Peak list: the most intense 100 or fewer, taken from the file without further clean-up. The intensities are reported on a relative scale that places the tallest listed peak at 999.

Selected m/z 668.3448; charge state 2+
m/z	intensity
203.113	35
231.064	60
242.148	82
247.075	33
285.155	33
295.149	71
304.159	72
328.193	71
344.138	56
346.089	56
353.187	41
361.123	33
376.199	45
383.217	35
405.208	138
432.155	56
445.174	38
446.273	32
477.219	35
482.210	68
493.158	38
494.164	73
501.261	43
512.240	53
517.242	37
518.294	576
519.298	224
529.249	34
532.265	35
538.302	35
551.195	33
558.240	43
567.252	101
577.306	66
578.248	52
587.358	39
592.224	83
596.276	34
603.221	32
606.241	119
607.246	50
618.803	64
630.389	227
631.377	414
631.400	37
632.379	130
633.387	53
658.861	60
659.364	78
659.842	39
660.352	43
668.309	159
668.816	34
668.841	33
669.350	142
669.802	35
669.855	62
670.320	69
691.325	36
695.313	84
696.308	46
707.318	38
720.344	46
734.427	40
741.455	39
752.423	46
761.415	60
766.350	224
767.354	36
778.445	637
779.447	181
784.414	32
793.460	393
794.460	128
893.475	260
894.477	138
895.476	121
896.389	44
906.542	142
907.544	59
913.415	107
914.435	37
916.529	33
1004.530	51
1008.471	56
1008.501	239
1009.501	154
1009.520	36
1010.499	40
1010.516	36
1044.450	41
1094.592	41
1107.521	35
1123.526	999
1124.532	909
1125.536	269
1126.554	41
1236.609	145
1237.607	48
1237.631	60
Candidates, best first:
- VIDDDFILTER	99%
PTMs: none | Chemical formula: C59H94N14O21 | Calculated mass: 1334.6718 Da | Precursor mass error: +2.4 ppm | Cleavages seen: 9 of 10 | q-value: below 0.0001 | Order not shown by the fragments: E10-R11
Explained peaks:
y9	1123.53
y9 isotope	1124.53
y6	778.45
y4	518.29
y5	631.38
y9 2nd isotope	1125.54
y7	893.48
y8	1008.50
y4 isotope	519.30
y6 isotope	779.45
y8 isotope	1009.50
y10	1236.61
y7 isotope	894.48
y3	405.21
y5 isotope	632.38
y7 2nd isotope	895.48
y2	304.16
y10 2+	618.80
y6-NH3	761.42
internal-DDD	346.09
y5 2nd isotope	633.39
y10 isotope	1237.61
y4-NH3	501.26
b5	558.24
y8 2nd isotope	1010.50
internal-DDDF	493.16

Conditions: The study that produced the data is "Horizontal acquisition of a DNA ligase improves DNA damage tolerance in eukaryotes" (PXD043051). The sample was prepared from Adineta vaga. Experimental condition: material: whole animal soluble protein extract. Enzyme used for proteolysis: trypsin. Instrument = timsTOF Pro.